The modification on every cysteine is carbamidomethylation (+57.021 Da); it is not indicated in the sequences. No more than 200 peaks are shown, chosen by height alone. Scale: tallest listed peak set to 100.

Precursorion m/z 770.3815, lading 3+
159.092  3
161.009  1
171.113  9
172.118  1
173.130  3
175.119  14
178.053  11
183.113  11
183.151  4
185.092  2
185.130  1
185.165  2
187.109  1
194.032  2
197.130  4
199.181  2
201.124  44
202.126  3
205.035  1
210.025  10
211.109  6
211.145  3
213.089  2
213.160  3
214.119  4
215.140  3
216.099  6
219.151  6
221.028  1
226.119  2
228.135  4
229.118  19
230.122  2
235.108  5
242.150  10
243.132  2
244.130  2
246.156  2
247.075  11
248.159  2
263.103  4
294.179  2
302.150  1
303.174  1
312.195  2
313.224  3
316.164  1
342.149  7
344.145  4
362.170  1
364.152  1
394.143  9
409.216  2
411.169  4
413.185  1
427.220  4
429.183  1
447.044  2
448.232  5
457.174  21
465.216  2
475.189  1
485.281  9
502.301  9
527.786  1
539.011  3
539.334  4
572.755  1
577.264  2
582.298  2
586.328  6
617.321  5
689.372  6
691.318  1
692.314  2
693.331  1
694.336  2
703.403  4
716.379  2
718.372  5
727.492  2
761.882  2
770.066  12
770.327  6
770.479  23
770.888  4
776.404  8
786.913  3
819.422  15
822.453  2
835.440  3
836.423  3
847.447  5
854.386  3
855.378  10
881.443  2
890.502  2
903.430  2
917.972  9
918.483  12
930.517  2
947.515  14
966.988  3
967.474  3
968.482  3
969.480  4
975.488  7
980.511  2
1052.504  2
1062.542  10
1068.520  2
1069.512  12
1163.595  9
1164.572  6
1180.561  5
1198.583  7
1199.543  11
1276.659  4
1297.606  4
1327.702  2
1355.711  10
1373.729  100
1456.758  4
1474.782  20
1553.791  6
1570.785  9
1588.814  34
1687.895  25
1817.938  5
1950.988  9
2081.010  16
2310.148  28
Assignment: EVMDFVNTPLTDKTTDEVVR (0.99)
Calculated monoisotopic mass: 2308.1257 Da | Error: -1.3 ppm | Species: Saccharomyces cerevisiae | Measured neutral mass: 2308.123 Da | Stretches of unproven order: E1-V2, E17-V19
Peaks accounted for:
175.119 y1
183.151 int(PL-CO)
197.130 int(LT-H2O)
201.124 a2
202.126 a2 isotope
211.109 b2-H2O
211.145 int(PL)
214.119 int(VN)
215.140 int(LT)
216.099 int(NT)
229.118 b2
230.122 b2 isotope
235.108 int(DF-CO)
244.130 int(DK)
247.075 int(MD)
263.103 int(DF)
342.149 b3-H2O
344.145 int(DEV)
362.170 int(DFV)
394.143 int(MDF)
427.220 int(PLTD)
457.174 b4-H2O
475.189 b4
485.281 y4-NH3
502.301 y4
582.298 y10++
617.321 y5
718.372 y6
819.422 y7
835.440 y15-H2O++
917.972 y16++
947.515 y8
966.988 y17-NH3++
975.488 y17++
1062.542 y9
1163.595 y10
1276.659 y11
1355.711 y12-H2O
1373.729 y12
1456.758 y13-H2O
1474.782 y13
1570.785 y14-H2O
1588.814 y14
1687.895 y15
1817.938 y16-NH3
2081.010 y18

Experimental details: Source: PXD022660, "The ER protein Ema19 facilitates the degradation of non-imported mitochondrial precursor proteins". The study's record names Chlamydomonas reinhardtii and Saccharomyces cerevisiae. Experimental condition: material: cell lysate; medium: full medium with 2% glucose; extract: GFP-Trap co-immunoprecipitation, on-bead tryptic digest. The peptides come from proteins digested with trypsin. Which instrument? Q Exactive HF. Peaks come from MaxQuant's processed lists, in which most multiply charged fragments are given as 1+.